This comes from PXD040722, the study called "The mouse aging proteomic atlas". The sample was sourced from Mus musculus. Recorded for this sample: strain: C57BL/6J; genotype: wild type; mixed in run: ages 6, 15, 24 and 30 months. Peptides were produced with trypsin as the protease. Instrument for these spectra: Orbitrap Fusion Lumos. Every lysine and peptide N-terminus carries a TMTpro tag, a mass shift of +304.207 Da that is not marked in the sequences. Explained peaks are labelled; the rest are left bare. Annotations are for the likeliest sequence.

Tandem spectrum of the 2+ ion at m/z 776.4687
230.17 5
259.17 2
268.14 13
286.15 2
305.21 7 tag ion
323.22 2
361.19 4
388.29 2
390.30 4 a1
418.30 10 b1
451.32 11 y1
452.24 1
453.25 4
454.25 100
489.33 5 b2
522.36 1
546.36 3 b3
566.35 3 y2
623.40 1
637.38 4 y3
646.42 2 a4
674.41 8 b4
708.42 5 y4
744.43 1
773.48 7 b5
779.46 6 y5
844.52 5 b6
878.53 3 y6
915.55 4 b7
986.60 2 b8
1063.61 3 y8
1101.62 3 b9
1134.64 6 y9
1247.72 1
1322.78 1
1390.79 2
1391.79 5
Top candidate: IAGQVAAAN(deam)K
Est. probability: 99%
Mods: deamidation on N9; Chemical formula: C56[13C]14H120N14[15N]4O20; Calculated monoisotopic mass: 1550.9277 Da; Mass error: -3.1 ppm; Cleavages seen: 9 of 9; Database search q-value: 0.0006; From protein: Small ribosomal subunit protein eS19 (Rps19, Q9CZX8); Residues: 134-143; Measured neutral mass: 1550.923 Da